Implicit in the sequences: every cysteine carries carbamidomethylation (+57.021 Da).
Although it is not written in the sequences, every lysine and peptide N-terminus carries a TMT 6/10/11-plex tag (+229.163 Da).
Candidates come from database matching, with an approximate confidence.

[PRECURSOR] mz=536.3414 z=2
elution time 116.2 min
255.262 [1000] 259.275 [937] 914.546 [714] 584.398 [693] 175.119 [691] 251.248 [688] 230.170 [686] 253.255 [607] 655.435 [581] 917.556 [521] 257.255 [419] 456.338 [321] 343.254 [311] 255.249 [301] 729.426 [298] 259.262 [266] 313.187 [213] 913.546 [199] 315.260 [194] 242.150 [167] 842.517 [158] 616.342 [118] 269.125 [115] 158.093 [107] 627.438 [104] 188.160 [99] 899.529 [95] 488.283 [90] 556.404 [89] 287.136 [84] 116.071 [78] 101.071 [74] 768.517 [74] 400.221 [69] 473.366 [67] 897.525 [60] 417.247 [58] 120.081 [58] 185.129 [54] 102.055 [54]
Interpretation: LLQALER
ID confidence: doubtful
Alternatives: LIQAIER (doubtful); ILQAIER (doubtful)
These differ only by I and L, which have the same mass.
Observed mass: 1070.668 Da
Labelled peaks (best match):
255.262 [1000][unassigned] 259.275 [937][unassigned] 914.546 [714][unassigned] 584.398 [693][b3+] 175.119 [691][y1+] 251.248 [688][unassigned] 230.170 [686][intact tag] 253.255 [607][unassigned] 655.435 [581][b4+] 917.556 [521][unassigned] 257.255 [419][unassigned] 456.338 [321][b2+] 343.254 [311][b1+] 255.249 [301][unassigned] 729.426 [298][y6+] 259.262 [266][unassigned] 313.187 [213][int(LQA)] 913.546 [199][unassigned] 315.260 [194][a1+] 242.150 [167][unassigned] 842.517 [158][unassigned] 616.342 [118][y5+] 269.125 [115][unassigned] 158.093 [107][y1-NH3+] 627.438 [104][a4+] 188.160 [99][unassigned] 899.529 [95][unassigned] 488.283 [90][y4+] 556.404 [89][a3+] 287.136 [84][y2-NH3+] 116.071 [78][unassigned] 101.071 [74][imm Q] 768.517 [74][b5+] 400.221 [69][y3-NH3+] 473.366 [67][unassigned] 897.525 [60][unassigned] 417.247 [58][y3+] 120.081 [58][unassigned] 185.129 [54][unassigned] 102.055 [54][imm E]

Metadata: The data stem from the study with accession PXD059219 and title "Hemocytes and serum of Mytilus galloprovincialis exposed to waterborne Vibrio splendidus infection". Sample from Mytilus galloprovincialis. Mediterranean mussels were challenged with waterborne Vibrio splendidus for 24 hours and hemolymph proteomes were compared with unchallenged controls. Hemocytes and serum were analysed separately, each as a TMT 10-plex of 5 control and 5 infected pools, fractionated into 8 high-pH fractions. Sample details: run type: fraction series; material: hemocytes; tmt mix: 5 control and 5 Vibrio splendidus infected pools; fraction: high pH fraction 6. Protease for the digest: trypsin. Run on LTQ Orbitrap Elite.